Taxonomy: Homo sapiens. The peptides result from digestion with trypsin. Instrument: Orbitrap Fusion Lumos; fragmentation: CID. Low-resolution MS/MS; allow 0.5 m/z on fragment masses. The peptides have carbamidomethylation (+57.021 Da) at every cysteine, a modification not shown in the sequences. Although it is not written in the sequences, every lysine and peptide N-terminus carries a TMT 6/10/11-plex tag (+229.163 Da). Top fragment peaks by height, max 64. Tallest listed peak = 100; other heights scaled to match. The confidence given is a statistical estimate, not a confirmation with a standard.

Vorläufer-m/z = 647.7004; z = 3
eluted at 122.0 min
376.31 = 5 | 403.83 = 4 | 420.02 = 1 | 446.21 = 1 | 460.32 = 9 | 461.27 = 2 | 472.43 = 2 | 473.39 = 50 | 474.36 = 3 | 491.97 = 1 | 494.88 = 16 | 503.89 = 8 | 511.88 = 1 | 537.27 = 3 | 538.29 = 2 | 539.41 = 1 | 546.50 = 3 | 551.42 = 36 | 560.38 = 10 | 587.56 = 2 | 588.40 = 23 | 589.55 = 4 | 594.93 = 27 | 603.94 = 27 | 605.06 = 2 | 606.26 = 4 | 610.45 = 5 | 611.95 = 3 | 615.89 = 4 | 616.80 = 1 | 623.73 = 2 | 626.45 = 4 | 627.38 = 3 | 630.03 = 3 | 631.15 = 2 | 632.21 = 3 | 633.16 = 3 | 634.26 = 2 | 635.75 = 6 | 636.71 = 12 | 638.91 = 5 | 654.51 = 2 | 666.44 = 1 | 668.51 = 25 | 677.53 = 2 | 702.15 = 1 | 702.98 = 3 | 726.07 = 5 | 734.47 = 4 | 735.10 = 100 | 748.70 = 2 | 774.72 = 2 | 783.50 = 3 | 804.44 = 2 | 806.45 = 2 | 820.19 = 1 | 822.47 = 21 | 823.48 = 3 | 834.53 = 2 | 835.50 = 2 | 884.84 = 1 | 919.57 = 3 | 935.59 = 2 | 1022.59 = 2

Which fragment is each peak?
376.31 y(1)
473.39 y(2)
588.40 y(3)
822.47 y(5)
1022.59 y(7)
610.45 b(4)
403.83 b(6)++
919.57 b(7)
460.32 b(7)++
503.89 b(8)++
560.38 b(9)++
603.94 b(10)++
735.10 b(12)++
783.50 b(13)++
494.88 b(8)-H2O++
551.42 b(9)-H2O++
594.93 b(10)-H2O++
668.51 b(11)-H2O++
474.36 y(2) isotope
589.55 y(3) isotope
823.48 y(5) isotope

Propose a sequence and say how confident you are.
GHDAPVLSLSFDPK, very strong

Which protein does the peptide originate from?
WD repeat and HMG-box DNA-binding protein 1 (WDHD1, O75717), residues 134 to 147.

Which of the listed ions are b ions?
b4, b6, b7, b8, b9, b10, b12 and b13.

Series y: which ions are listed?
y1, y2, y3, y5 and y7.